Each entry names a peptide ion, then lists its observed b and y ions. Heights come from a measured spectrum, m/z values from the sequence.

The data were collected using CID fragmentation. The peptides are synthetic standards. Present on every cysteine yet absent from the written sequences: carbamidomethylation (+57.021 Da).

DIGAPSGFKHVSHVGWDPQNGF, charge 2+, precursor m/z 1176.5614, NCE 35
[
562.262	67% (y5)
667.336	1% (b13^2+)
677.289	8% (y6)
745.352	3% (b8)
838.421	3% (b16^2+)
863.368	1% (y7)
873.446	1% (b9)
877.924	1% (y15^2+)
895.934	8% (b17^2+)
906.434	2% (y16^2+)
920.390	8% (y8)
998.477	30% (y18^2+)
1008.490	10% (b19^2+)
1019.458	7% (y9)
1033.995	4% (y19^2+)
1062.506	10% (y20^2+)
1065.511	12% (b20^2+)
1094.022	10% (b21^2+)
1109.574	16% (b11)
1119.048	50% (y21^2+)
1156.517	6% (y10)
1196.606	3% (b12)
1243.549	13% (y11)
1333.665	9% (b13)
1342.617	5% (y12)
1432.733	25% (b14)
1479.676	11% (y13)
1489.755	4% (b15)
1607.771	3% (y14)
1675.834	22% (b16)
1754.840	1% (y15)
1790.861	100% (b17)
1811.861	1% (y16)
1995.946	3% (y18)
]

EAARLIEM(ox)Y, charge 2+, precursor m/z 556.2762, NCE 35
[
182.081	22% (y1)
201.087	2% (b2)
329.117	94% (y2)
428.225	7% (b4)
458.159	89% (y3)
465.739	100% (b8^2+)
491.755	1% (y8^2+)
541.309	11% (b5)
571.243	10% (y4)
654.393	86% (b6)
684.327	9% (y5)
783.436	64% (b7)
840.428	8% (y6)
911.466	8% (y7)
930.471	31% (b8)
]

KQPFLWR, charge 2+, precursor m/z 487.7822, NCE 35
[
175.119	2% (y1)
257.161	7% (b2)
361.198	8% (y2)
423.735	3% (y6^2+)
474.282	2% (y3)
621.351	2% (y4)
718.404	100% (y5)
846.462	23% (y6)
]